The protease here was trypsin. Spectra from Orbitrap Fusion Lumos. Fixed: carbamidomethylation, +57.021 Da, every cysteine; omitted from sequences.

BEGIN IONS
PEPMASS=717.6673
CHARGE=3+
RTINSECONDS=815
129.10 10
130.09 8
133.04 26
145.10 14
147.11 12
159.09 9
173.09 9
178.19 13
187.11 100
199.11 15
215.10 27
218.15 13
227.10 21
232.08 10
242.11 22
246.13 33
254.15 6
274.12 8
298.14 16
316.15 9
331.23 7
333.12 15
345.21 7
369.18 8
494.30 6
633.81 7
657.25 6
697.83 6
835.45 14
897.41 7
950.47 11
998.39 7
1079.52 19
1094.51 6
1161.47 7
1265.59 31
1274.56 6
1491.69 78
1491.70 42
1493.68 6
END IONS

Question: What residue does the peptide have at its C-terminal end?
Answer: Residue: lysine (K).

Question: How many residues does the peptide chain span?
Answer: 18 residues.

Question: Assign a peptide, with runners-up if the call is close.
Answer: DVTACLPEWEDGHFYLAK
Confidence: near certain

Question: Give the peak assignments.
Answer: y1-H2O = 129.10; y1-NH3 = 130.09; imm C(cam) = 133.04; int TA-CO = 145.10; y1 = 147.11; imm W = 159.09; int TA = 173.09; a2 = 187.11; int PE-CO = 199.11; b2 = 215.10; y2 = 218.15; int PE = 227.10; int AC = 232.08; int CL-CO = 246.13; int CL = 274.12; b3-H2O = 298.14; b3 = 316.15; y3 = 331.23; int TAC = 333.12; b4-H2O = 369.18; y4 = 494.30; int PEWED = 657.25; y11^2+ = 697.83; y7 = 835.45; y8 = 950.47; y9 = 1079.52; y10 = 1265.59; y12 = 1491.69

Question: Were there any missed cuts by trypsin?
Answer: No missed sites.

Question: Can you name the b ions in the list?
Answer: b2 and b3.